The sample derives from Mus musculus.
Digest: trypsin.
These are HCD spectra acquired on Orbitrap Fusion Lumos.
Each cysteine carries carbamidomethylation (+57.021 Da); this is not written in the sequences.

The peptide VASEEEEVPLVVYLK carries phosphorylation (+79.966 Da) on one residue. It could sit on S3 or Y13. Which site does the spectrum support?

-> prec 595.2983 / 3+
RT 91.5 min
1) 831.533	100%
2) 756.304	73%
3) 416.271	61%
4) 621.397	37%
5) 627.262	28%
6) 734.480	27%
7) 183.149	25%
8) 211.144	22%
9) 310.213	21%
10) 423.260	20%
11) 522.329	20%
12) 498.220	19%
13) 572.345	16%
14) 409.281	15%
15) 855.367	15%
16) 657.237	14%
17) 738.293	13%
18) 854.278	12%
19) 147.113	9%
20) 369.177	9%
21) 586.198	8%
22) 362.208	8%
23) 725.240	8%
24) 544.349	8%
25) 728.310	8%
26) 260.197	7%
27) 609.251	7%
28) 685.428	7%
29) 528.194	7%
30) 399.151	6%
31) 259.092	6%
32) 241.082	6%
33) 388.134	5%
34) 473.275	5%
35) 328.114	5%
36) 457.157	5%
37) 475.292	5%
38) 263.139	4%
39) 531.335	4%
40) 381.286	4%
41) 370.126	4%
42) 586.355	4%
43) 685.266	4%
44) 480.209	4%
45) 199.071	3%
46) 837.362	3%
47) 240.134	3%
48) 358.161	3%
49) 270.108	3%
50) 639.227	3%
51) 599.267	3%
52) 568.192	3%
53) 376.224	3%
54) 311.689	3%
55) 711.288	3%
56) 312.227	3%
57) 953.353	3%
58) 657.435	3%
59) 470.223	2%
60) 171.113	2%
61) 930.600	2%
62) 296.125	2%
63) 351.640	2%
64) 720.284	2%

Assigned site S3: VAS[Phospho]EEEEVPLVVYLK. The site that agrees with y7(2+) at 416.271, y5 at 621.397 and y7 at 831.533 is S3 and not Y13.

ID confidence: very strong, 99%
Ions assigned: 147.113 -> y1; 260.197 -> y2; 423.260 -> y3; 522.329 -> y4; 621.397 -> y5; 734.480 -> y6; 831.533 -> y7; 416.271 -> y7(2+); 930.600 -> y8; 171.113 -> b2; 725.240 -> b6; 854.278 -> b7; 953.353 -> b8; 240.134 -> b3-H3PO4; 369.177 -> b4-H3PO4; 498.220 -> b5-H3PO4; 627.262 -> b6-H3PO4; 756.304 -> b7-H3PO4; 855.367 -> b8-H3PO4; 183.149 -> int. PL-CO; 211.144 -> int. PL; 241.082 -> int. EE-H2O; 259.092 -> int. EE; 263.139 -> int. VY; 310.213 -> int. VPL; 312.227 -> int. LVV; 358.161 -> int. EEV; 362.208 -> int. VVY; 370.126 -> int. EEE-H2O; 376.224 -> int. VYL; 388.134 -> int. EEE; 409.281 -> int. VPLV; 475.292 -> int. LVVY; 572.345 -> int. PLVVY; 685.428 -> int. PLVVYL